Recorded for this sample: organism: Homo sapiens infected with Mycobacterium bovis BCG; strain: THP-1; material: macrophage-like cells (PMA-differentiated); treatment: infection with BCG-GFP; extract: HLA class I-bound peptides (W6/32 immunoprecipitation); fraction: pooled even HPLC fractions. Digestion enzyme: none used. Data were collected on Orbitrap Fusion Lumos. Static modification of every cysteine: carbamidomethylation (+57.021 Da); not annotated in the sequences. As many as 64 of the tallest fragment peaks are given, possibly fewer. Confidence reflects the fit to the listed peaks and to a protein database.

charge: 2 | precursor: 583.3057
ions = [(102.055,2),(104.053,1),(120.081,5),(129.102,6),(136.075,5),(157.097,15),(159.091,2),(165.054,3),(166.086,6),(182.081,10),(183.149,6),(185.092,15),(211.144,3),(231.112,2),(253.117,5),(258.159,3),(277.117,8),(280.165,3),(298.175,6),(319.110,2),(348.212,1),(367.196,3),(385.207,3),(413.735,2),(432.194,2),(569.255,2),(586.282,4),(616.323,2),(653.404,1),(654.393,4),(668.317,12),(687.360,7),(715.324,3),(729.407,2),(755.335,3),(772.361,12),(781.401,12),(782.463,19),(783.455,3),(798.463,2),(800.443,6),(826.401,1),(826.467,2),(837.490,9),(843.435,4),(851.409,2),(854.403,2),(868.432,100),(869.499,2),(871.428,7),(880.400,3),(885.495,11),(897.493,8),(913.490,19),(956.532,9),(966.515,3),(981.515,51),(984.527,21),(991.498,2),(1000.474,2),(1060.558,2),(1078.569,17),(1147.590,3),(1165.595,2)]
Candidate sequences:
#1 SPISIRQMAY [very strong, 99%]
Calculated monoisotopic mass: 1164.5961 Da
Error: +0.6 ppm
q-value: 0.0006
Source protein: Gamma-secretase subunit APH-1A (APH1A, Q96BI3)
Residues whose order the peaks leave open: Q7-M8
What each peak is: {"182.08": "y1", "253.12": "y2", "668.32": "y5", "781.40": "y6", "868.43": "y7", "981.52": "y8", "1078.57": "y9", "185.09": "b2", "298.18": "b3", "385.21": "b4", "654.39": "b6", "913.49": "b8", "984.53": "b9", "851.41": "y7-NH3", "1060.56": "y9-H2O", "280.17": "b3-H2O", "367.20": "b4-H2O", "966.52": "b9-H2O", "157.10": "a2", "885.50": "a8", "956.53": "a9", "1165.60": "parent", "183.15": "internal PI-CO", "211.14": "internal PI", "104.05": "imm(M)", "136.08": "imm(Y)"}
Likely co-fragmented peptide: WVKDENVEF (2+, m/z 583.28): y1 166.09, b6 772.36, b7 871.43, y7 880.40, b8 1000.47